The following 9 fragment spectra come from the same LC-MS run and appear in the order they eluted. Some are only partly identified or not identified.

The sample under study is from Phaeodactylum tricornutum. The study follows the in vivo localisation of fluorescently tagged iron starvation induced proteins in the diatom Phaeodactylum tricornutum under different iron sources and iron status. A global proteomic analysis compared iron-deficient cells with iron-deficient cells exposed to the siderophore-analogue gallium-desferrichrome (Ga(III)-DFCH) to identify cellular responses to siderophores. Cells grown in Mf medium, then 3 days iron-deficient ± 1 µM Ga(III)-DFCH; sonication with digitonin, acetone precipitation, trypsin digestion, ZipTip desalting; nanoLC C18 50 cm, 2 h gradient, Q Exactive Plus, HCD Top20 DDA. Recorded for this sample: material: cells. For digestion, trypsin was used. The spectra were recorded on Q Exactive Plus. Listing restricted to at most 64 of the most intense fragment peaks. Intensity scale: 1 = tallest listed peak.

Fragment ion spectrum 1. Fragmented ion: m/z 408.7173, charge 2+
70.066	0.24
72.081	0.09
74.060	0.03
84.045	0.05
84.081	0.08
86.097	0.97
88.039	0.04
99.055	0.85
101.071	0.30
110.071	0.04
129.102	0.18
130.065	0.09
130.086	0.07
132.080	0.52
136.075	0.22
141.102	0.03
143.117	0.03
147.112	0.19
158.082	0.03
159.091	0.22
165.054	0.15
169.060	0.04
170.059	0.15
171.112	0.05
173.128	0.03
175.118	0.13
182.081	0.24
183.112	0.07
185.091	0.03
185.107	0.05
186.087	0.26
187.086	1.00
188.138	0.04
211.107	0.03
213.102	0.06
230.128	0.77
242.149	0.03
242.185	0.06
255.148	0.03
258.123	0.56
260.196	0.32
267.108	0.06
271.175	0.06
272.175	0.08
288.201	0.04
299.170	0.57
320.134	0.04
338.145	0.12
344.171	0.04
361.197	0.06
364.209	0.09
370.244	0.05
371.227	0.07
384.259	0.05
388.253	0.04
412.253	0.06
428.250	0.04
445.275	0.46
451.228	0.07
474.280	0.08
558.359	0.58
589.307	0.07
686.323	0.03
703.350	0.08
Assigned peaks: nothing assigned
Candidate: none found

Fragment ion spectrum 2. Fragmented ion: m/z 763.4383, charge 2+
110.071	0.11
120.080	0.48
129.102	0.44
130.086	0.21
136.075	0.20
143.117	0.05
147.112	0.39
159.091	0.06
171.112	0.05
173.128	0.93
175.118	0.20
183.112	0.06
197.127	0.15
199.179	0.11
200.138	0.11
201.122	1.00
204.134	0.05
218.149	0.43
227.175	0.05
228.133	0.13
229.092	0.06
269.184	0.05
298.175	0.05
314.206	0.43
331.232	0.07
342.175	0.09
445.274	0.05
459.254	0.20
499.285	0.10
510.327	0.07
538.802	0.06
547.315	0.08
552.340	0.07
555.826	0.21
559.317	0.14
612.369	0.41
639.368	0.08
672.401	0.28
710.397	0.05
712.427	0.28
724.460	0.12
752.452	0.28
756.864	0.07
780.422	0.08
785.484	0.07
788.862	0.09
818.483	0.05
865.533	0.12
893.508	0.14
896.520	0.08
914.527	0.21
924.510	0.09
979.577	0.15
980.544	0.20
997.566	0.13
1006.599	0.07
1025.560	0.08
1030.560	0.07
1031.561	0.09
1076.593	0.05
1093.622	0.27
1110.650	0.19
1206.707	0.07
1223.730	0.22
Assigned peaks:
129.102: y(1)-H2O
130.086: y(1)-NH3
147.112: y(1)
201.122: y(2)-NH3
218.149: y(2)
314.206: y(3)-NH3
331.232: y(3)
547.315: y(5)
752.452: b(7)
865.533: b(8)
979.577: b(10)
Candidate: IARSVQPLGGESLAK [60%]

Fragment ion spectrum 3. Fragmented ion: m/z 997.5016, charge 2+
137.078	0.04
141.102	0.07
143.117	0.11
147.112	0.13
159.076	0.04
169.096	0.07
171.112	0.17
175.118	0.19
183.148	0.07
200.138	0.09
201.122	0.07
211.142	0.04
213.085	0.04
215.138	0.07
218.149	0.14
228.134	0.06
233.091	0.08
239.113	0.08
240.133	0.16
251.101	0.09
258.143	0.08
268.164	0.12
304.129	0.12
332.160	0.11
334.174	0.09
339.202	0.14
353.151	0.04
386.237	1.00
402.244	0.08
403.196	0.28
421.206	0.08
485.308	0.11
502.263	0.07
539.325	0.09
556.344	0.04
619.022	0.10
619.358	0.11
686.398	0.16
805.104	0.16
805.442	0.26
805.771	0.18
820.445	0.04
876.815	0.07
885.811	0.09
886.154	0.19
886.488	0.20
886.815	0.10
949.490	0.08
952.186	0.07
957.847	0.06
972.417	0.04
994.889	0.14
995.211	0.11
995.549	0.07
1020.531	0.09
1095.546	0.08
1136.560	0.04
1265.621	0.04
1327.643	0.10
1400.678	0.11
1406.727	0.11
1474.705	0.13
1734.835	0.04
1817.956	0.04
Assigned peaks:
143.117: a(2)
147.112: y(1)
171.112: b(2)
200.138: y(2)-H2O
201.122: y(2)-NH3
218.149: y(2)
240.133: internal PAA
268.164: internal AVP
334.174: b(3)
339.202: internal AVPA
386.237: y(4)
403.196: b(4)-H2O
421.206: b(4)
485.308: y(5)
502.263: b(5)-H2O
556.344: y(6)
820.445: y(8)
949.490: y(9)
1020.531: y(10)
1327.643: y(13)
1474.705: y(14)
Candidate: VAYSVFGSYAEYTAVPAAK [99%]

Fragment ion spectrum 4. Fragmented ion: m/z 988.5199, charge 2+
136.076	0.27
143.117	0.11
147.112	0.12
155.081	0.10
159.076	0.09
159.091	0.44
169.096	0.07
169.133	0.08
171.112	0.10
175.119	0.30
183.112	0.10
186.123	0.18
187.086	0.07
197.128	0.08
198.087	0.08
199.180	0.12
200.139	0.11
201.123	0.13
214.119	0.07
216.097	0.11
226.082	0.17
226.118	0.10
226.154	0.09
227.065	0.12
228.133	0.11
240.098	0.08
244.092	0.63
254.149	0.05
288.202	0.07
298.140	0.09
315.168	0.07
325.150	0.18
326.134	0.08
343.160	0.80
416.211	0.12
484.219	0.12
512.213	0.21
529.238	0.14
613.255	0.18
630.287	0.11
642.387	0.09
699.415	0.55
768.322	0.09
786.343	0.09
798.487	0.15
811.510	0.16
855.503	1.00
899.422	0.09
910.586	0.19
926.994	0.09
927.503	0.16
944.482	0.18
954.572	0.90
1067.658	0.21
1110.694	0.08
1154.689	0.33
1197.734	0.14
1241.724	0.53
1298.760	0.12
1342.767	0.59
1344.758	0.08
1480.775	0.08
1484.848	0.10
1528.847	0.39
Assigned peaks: nothing assigned
Candidate: unidentified

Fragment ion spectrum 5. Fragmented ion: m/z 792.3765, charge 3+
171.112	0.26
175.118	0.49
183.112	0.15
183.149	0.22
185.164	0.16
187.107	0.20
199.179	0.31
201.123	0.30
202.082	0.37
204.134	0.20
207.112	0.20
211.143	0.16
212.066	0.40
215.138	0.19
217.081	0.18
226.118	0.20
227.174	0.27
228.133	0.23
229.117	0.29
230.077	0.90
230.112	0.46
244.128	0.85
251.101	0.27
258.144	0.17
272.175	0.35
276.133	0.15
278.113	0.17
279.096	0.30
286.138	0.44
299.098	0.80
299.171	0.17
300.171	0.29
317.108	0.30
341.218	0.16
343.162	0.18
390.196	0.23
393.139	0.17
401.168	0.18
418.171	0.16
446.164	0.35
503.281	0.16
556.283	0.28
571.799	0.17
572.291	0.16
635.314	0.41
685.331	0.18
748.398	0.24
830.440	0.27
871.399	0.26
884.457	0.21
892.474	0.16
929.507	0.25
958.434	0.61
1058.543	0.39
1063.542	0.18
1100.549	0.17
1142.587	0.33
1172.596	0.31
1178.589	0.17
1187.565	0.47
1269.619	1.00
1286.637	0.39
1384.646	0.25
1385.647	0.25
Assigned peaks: nothing assigned
Candidate: unassigned

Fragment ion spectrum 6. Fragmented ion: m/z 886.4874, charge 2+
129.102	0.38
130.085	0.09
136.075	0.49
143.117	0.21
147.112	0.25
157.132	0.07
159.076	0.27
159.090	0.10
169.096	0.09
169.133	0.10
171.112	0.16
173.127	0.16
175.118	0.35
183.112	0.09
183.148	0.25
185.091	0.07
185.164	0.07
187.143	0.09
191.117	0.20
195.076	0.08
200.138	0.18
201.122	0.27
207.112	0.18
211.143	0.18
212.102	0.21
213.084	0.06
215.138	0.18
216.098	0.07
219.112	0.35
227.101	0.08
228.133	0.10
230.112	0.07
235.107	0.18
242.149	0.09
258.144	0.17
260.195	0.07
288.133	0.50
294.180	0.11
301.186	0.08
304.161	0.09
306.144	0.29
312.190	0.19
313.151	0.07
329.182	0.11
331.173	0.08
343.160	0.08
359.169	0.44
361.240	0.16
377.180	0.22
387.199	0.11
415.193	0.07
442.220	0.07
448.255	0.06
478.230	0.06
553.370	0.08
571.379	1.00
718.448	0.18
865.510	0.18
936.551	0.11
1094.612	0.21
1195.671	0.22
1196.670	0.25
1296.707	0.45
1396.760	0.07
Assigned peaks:
129.102: y(1)-H2O
130.085: y(1)-NH3
143.117: internal AV-CO
147.112: y(1)
159.076: internal AS
171.112: internal AV
173.127: internal VT-CO
183.112: internal VT-H2O
183.148: internal PL-CO
187.143: internal LT-CO
191.117: a(2)
201.122: internal VT
211.143: internal PL
212.102: internal ASA-H2O
215.138: internal LT
219.112: b(2)
230.112: internal ASA
258.144: internal SAV
260.195: y(2)
288.133: b(3)-H2O
294.180: internal PLT-H2O
306.144: b(3)
312.190: internal PLT
329.182: internal ASAV
359.169: b(4)-H2O
361.240: y(3)
377.180: b(4)
553.370: y(5)-H2O
571.379: y(5)
718.448: y(6)
865.510: y(7)
936.551: y(8)
1094.612: y(10)
1195.671: y(11)
1196.670: y(11) M+1
1296.707: y(12)
Candidate: FASAVTTGTAFFPLTIK [99%]

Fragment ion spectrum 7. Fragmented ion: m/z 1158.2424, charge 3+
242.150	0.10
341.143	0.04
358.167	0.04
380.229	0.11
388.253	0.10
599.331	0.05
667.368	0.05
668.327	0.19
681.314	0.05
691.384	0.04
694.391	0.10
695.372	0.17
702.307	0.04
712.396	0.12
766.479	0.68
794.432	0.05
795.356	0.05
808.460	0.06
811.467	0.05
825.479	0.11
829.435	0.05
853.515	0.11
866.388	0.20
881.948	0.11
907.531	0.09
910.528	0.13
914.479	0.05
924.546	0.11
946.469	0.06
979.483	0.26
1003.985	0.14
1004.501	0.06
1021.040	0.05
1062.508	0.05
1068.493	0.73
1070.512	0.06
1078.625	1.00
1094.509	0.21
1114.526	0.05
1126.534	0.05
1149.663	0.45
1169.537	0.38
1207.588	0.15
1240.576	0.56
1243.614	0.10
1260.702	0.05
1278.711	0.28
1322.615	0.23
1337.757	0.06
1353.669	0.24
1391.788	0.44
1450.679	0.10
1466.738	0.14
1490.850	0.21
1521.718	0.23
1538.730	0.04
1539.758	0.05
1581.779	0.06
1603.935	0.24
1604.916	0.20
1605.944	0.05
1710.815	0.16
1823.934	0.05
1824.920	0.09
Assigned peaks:
668.327: y(13)-H2O(2+)
695.372: b(15)(2+)
979.483: y(9)
1003.985: b(22)(2+)
1126.534: y(10)
1169.537: y(25)-H2O(2+)
1353.669: y(13)
1466.738: y(14)
Candidate: RSGAAGFFLPLSGGADSSSVAAIVGAM[+15.9949]C[+57.0215]KMATAAAR [50%]; or RSGAAGFFLPLSGGADSSSVAAIVGAMC[+57.0215]KM[+15.9949]ATAAAR [5%]
Too few site-determining ions to place the modification firmly.
Probably mixed in: ALGINSGVLVLEAPAGSPPALAGLK, 2+, precursor 1158.17. Ions: b(3) 242.150, y(9) 853.515, y(13) 1149.663, y(14) 1278.711

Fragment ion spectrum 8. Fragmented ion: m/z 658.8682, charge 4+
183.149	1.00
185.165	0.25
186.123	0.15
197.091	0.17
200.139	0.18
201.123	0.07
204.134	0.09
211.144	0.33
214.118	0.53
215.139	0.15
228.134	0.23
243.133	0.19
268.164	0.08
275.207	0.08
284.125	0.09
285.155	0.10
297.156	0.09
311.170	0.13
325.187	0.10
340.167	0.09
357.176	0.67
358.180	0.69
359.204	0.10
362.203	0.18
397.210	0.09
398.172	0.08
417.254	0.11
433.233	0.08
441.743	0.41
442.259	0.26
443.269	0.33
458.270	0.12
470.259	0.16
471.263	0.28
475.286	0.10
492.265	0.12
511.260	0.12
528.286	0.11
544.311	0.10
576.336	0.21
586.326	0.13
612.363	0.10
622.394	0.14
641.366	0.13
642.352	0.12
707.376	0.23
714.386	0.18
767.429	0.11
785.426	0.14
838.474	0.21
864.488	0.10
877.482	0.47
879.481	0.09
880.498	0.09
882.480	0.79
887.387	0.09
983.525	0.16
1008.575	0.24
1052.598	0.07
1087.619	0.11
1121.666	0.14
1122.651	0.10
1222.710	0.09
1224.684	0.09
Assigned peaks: nothing assigned
Candidate: not identified

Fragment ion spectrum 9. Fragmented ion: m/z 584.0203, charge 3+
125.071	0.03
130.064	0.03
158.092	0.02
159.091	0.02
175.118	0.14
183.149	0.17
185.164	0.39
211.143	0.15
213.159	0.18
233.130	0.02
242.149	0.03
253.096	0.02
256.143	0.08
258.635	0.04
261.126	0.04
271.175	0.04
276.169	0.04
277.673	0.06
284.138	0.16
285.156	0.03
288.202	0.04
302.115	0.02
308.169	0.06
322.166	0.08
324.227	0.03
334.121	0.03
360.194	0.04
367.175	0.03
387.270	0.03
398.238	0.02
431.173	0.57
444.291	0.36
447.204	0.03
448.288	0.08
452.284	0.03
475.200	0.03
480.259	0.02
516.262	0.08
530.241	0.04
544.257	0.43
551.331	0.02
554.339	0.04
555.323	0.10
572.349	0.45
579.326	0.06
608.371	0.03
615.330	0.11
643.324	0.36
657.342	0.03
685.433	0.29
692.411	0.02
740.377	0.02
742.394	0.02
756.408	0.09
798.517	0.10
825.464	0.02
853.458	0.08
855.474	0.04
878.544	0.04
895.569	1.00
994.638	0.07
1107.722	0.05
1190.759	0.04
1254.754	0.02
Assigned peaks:
158.092: y(1)-NH3
159.091: imm(W)
175.118: y(1)
183.149: internal PL-CO
185.164: a(2)
211.143: internal PL
213.159: b(2)
233.130: internal M[+15.9949]I-CO
242.149: internal IQ
256.143: internal PW-CO
261.126: internal M[+15.9949]I
271.175: y(2)-NH3
284.138: internal PW
285.156: internal QGV
288.202: y(2)
324.227: internal PLI
334.121: internal WM[+15.9949]
360.194: internal M[+15.9949]IV
387.270: y(3)
398.238: internal IQGV
431.173: internal PWM[+15.9949]
444.291: y(4)
447.204: internal WM[+15.9949]I
448.288: y(8)(2+)
452.284: internal PLIQ
530.241: internal VPWM[+15.9949]
544.257: internal PWM[+15.9949]I
555.323: y(5)-NH3
572.349: y(5)
579.326: b(5)-CH4SO
608.371: internal PLIQGV
615.330: a(5)
643.324: b(5)
685.433: y(6)
692.411: b(6)-CH4SO
740.377: internal PWM[+15.9949]IVP
756.408: b(6)
798.517: y(7)
855.474: b(7)
878.544: y(8)-NH3
895.569: y(8)
994.638: y(9)
1107.722: y(10)
1190.759: y(11)-CH4SO
1254.754: y(11)
Candidate: IVPWM[+15.9949]IVPLIQGVLR [99%]